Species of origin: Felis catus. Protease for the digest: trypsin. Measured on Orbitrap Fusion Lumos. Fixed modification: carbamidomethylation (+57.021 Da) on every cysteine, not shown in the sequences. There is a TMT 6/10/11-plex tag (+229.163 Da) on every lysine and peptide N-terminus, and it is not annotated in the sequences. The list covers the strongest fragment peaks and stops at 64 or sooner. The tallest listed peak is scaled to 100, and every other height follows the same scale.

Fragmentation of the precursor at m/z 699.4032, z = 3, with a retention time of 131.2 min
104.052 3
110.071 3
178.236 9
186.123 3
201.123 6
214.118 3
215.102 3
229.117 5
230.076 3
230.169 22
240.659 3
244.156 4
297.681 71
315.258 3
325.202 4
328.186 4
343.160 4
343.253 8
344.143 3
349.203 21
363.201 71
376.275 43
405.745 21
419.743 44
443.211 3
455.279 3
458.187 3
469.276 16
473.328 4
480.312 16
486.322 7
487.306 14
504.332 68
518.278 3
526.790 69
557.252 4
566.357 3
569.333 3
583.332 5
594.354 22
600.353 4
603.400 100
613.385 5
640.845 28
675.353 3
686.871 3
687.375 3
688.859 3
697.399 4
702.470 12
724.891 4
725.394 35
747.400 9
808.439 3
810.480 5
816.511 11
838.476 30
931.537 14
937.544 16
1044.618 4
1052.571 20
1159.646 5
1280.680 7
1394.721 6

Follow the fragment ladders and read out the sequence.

Converting the precursor at m/z 699.4032 (3+) to neutral mass gives 2095.188 Da.

The y series goes from the C-terminus, and its starting value is water plus a proton (19.018):
y1 376.275: +357.257 = K(+229.16)
y2 504.332: +128.057 = Q
y3 603.400: +99.068 = V
y4 702.470: +99.070 = V
y5 816.511: +114.041 = N
y6 931.537: +115.026 = D
y7 1044.618: +113.081 = L/I
y8 1159.646: +115.028 = D
MH+ - last y ion: 936.55 = a gap (residues unknown)

Starting from a proton (1.007), the b series reads from the N-terminus:
b1 343.253: +342.246 = L/I with the terminal +229.16
b2 480.312: +137.059 = H
b3 594.354: +114.042 = N
b4 725.394: +131.040 = M
b5 838.476: +113.082 = L/I
b6 937.544: +99.068 = V
b7 1052.571: +115.027 = D
b9 1280.680: +228.109 = tentatively D + L/I, or E + V, or M + P, order unknown
b10 1394.721: +114.041 = N

The match is the peptide LHNMIVDLDNVVQK. Its calculated mass is 2095.187 Da. The steps do not tell L from I, so the letters chosen there are not shown by the ladders.

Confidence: 99%
Annotation: 603.400 (y_3); 363.201 (b_4++); 297.681 (b_3++); 526.790 (b_7++); 504.332 (y_2); 419.743 (b_5++); 376.275 (y_1); 725.394 (b_4); 838.476 (b_5); 640.845 (b_9++); 230.169 (tag ion); 594.354 (b_3); 1052.571 (b_7); 469.276 (b_6++); 937.544 (b_6); 480.312 (b_2); 487.306 (y_2-NH3); 931.537 (y_6); 702.470 (y_4); 816.511 (y_5); 747.400 (b_11++); 343.253 (b_1); 1280.680 (b_9); 486.322 (y_2-H2O); 1394.721 (b_10); 201.123 (internal DL-CO); 583.332 (b_8++); 229.117 (internal DL); 810.480 (a_5); 1159.646 (y_8); 1044.618 (y_7); 244.156 (y_2-NH3++); 697.399 (a_4); 328.186 (internal IVD); 343.160 (internal LDN); 518.278 (b_7-NH3++); 215.102 (internal VD); 240.659 (b_2++); 458.187 (internal DLDN); 104.052 (Imm-M); 230.076 (internal DN); 110.071 (Imm-H); 688.859 (b_10-H2O++); 344.143 (internal DLD); 443.211 (internal VDLD); 214.118 (internal NV); 186.123 (internal NV-CO); 566.357 (a_3); 315.258 (a_1)